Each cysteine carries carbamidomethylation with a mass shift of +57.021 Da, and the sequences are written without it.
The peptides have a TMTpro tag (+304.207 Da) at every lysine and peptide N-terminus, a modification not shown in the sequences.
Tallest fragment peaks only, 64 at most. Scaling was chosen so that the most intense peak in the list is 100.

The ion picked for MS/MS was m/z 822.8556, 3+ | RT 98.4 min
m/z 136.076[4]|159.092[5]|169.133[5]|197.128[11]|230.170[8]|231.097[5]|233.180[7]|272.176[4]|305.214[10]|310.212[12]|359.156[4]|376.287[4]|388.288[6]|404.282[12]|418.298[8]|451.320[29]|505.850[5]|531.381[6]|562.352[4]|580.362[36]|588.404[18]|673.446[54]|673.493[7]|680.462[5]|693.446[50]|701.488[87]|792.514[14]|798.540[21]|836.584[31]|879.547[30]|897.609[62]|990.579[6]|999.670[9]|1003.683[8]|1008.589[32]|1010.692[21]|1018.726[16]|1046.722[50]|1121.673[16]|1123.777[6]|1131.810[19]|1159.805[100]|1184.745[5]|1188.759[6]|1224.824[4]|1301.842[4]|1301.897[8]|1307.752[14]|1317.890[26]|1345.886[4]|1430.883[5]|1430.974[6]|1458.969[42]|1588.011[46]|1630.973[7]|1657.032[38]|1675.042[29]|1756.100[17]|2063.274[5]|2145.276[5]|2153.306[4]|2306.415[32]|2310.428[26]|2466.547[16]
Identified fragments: 451.320 = y1 +K, 580.362 = y2 +E, 693.446 = y3 +I, 792.514 = y4 +V, 879.547 = y5 +S, 1008.589 = y6 +E, 1121.673 = y7 +I, 1307.752 = y8 +W, 1630.973 = y11 +PLI, 2063.274 = y12 +K, 404.282 = b1 +V, 836.584 = b2 +K, 1046.722 = b4 +PL, 1159.805 = b5 +I, 1345.886 = b6 +W, 673.446 = b6²⁺, 1458.969 = b7 +I, 1588.011 = b8 +E, 1675.042 = b9 +S, 562.352 = y2-H2O, 990.579 = y6-H2O, 1657.032 = b9-H2O, 1756.100 = b10-H2O, 376.287 = a1, 1018.726 = a4, 1131.810 = a5, 1317.890 = a6, 1430.974 = a7, 2466.547 = p, 159.092 = imm W, 305.214 = cleaved tag
Best match: VKPLIWIESVIEK - 0.99
Mods: only the fixed ones | Chemical formula: C99[13C]21H199N19[15N]6O28 | Mass error: +0.3 ppm | Matched intensity: 64% | Cleavages seen: 11 of 12 | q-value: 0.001 | Neutral mass: 2465.545 Da | Order not shown by the fragments: P3-L4

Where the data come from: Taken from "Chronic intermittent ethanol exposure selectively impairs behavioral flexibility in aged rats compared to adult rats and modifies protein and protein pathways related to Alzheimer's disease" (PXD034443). The sample was obtained from Rattus norvegicus. The sample: material: hippocampus; time: aged (70 weeks old at start); tmt mix: ethanol gavage and water gavage rats; fraction: 22. The peptides result from digestion with trypsin. The instrument was Q Exactive HF.